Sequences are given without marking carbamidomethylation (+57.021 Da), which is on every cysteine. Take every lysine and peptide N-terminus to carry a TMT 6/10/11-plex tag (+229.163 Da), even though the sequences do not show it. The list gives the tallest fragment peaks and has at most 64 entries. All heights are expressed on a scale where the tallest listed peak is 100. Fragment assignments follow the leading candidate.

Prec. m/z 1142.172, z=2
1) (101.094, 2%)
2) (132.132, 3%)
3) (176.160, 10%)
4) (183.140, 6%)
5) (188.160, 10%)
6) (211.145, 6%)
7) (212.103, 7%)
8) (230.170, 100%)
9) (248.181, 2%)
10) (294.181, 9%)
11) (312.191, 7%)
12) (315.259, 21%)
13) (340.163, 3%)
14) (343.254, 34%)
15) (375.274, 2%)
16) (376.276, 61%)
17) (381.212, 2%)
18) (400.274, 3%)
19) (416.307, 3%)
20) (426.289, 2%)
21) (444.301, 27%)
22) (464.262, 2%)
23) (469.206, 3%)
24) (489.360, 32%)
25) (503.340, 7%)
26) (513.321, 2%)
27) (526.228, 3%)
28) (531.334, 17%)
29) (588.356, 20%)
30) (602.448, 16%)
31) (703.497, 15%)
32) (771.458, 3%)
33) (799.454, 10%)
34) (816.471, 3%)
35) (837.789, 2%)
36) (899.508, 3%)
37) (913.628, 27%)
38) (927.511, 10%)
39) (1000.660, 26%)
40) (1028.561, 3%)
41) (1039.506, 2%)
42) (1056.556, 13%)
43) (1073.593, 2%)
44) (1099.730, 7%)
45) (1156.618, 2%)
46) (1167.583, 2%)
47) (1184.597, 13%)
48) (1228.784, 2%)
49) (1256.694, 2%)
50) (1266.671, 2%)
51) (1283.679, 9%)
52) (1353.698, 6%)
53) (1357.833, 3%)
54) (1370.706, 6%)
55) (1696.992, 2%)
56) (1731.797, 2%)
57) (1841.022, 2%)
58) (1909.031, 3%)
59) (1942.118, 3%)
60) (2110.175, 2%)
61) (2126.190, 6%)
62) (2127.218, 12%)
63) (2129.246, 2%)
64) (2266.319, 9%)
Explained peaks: {"376.276": "y1", "489.360": "y2", "602.448": "y3", "703.497": "y4", "913.628": "y6", "1000.660": "y7", "1099.730": "y8", "343.254": "b1", "444.301": "b2", "531.334": "b3", "588.356": "b4", "799.454": "b6", "927.511": "b7", "1056.556": "b8", "1283.679": "b10", "1370.706": "b11", "426.289": "b2-18", "513.321": "b3-18", "1167.583": "b9-17", "315.259": "a1", "416.307": "a2", "503.340": "a3", "771.458": "a6", "1028.561": "a8", "211.145": "internal PL", "212.103": "internal PN", "294.181": "internal PLT-18", "312.191": "internal PLT", "340.163": "internal PNQ", "469.206": "internal PNQE", "230.170": "tag ion"}
Peptide call: LTSGPNQEQVSPLTLLK (0.99)
Formula: C96[13C]8H177N23[15N]2O31
Theoretical neutral mass: 2282.3251 Da
Intensity explained: 79%
Backbone bonds with an ion: 14 of 16
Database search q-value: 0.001
Protein's organism: Homo sapiens
Observed mass: 2282.329 Da
Residues whose order the peaks leave open: P5-N6, P12-L13

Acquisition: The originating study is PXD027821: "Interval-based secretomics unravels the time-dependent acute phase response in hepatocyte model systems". The sample originates from Homo sapiens. The sample: material: secretome (cell culture supernatant). Protein cleavage by trypsin. MS instrument: Q Exactive.